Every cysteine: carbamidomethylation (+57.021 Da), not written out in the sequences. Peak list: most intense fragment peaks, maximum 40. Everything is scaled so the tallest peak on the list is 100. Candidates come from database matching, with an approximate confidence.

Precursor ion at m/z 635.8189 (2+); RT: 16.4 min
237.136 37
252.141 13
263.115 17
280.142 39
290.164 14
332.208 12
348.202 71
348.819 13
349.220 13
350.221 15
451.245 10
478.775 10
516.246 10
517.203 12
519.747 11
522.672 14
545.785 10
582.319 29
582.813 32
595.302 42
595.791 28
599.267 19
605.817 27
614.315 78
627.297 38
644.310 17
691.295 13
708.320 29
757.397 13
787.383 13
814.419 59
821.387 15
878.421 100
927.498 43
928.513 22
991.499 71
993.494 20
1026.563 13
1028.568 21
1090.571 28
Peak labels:
m/z 708.320: y6+
m/z 821.387: y7+
m/z 878.421: y8+
m/z 991.499: y9+
m/z 1090.571: y10+
m/z 545.785: y10++
m/z 280.142: b2+
m/z 644.310: y6-CH4SO+
m/z 691.295: y6-NH3+
m/z 757.397: y7-CH4SO+
m/z 814.419: y8-CH4SO+
m/z 927.498: y9-CH4SO+
m/z 252.141: a2+
m/z 627.297: p-NH3++
Candidate sequences:
- [Carbamyl]-HVIGLQM[Oxidation]GSNR [80%]

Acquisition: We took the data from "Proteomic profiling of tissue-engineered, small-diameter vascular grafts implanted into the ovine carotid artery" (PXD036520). The origin of the sample is Ovis aries. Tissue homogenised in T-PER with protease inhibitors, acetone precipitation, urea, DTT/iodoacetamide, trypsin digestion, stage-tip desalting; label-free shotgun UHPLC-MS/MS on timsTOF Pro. The peptides result from digestion with trypsin. Acquisition was done on timsTOF Pro.